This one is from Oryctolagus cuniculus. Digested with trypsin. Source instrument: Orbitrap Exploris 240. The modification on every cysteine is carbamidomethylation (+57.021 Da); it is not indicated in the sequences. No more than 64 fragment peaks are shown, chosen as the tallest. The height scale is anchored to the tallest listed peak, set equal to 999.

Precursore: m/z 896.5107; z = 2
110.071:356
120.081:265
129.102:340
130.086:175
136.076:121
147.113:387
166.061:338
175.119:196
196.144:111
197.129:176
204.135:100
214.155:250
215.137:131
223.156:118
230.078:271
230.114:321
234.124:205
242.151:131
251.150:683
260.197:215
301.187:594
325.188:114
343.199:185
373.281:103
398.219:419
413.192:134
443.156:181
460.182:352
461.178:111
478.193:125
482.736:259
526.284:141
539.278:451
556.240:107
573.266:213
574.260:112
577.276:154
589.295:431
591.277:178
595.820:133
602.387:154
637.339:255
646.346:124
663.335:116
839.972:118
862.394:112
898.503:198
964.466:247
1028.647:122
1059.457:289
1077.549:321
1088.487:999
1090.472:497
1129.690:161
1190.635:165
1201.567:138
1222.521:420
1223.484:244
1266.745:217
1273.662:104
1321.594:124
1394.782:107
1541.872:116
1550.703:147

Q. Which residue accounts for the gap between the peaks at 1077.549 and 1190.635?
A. The gap equals 113.086 and corresponds to leucine or isoleucine (L/I), which has a residue mass of 113.084.

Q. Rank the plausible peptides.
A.
#1 IHFQHTAELITQLIK | high, 99%

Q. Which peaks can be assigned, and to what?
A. b2 = 251.150 | b9(2+) = 539.278 | b3 = 398.219 | y1 = 147.113 | immonium H = 110.071 | y1-H2O = 129.102 | b9 = 1077.549 | internal-TQ = 230.114 | immonium F = 120.081 | b8(2+) = 482.736 | b11-H2O(2+) = 637.339 | b8 = 964.466 | y11 = 1266.745 | y2 = 260.197 | internal-IT-H2O = 197.129 | y1-NH3 = 130.086 | b10 = 1190.635 | y10 = 1129.690 | y5 = 602.387 | internal-HFQ = 413.192 | b10(2+) = 595.820 | internal-IT = 215.137 | b11(2+) = 646.346 | y14(2+) = 839.972 | a2 = 223.156 | y13 = 1541.872 | b5 = 663.335 | b11-H2O = 1273.662 | y3 = 373.281
Probably mixed in: QITQVYGFYDECLR (2+, m/z 896.42): y1 = 175.119 | b2 = 242.151 | b3 = 343.199 | y4 = 577.276 | y8 = 1059.457 | y9 = 1222.521 | y10 = 1321.594 | y12 = 1550.703